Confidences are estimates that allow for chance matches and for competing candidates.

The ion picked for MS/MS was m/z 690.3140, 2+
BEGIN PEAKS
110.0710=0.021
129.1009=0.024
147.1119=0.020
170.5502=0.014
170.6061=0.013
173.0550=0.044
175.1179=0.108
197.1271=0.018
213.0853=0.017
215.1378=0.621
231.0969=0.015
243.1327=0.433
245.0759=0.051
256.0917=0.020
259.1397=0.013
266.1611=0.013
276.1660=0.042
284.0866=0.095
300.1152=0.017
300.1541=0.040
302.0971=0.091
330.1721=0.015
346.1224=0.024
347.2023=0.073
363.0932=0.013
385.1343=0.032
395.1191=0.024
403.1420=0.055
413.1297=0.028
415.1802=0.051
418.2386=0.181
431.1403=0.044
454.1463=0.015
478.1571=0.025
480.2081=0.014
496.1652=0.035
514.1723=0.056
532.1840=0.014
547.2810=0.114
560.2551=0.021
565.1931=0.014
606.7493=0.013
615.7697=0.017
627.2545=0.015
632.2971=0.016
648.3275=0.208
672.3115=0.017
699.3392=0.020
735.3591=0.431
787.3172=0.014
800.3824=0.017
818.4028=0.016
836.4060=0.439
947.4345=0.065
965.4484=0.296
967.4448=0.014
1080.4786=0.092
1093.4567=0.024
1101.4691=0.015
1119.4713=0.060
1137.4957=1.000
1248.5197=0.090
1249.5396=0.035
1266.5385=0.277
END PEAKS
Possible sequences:
1. IEGDETSTEAATR (99%)
Modifications: none
Monoisotopic mass: 1378.6212 Da
Intensity explained: 88%
Bonds covered: 12 of 12
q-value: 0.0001
Residues whose order the peaks leave open: none
Peak labels: int GD 173.06 | y1 175.12 | int ET-H2O 213.09 | a2 215.14 | int ET 231.10 | b2 243.13 | int DE 245.08 | y2-NH3 259.14 | y2 276.17 | int EGD-H2O 284.09 | b3 300.15 | int EGD 302.10 | y3-NH3 330.17 | int DET 346.12 | y3 347.20 | int GDET 403.14 | b4 415.18 | y4 418.24 | int EGDE 431.14 | y5 547.28 | b6-H2O 627.25 | y6 648.33 | y7 735.36 | y8-H2O 818.40 | y8 836.41 | y9-H2O 947.43 | y9 965.45 | y10 1080.48 | y11 1137.50 | y12-H2O 1248.52 | y12 1266.54

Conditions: The sample comes from Homo sapiens. Sample details: strain: A549; material: cell lysate immunoprecipitate; genotype: FGFR3 overexpression; extract: anti-FLAG immunoprecipitation. The protease here was trypsin. Tandem mass spectra were obtained on Orbitrap Exploris 480 by means of HCD fragmentation.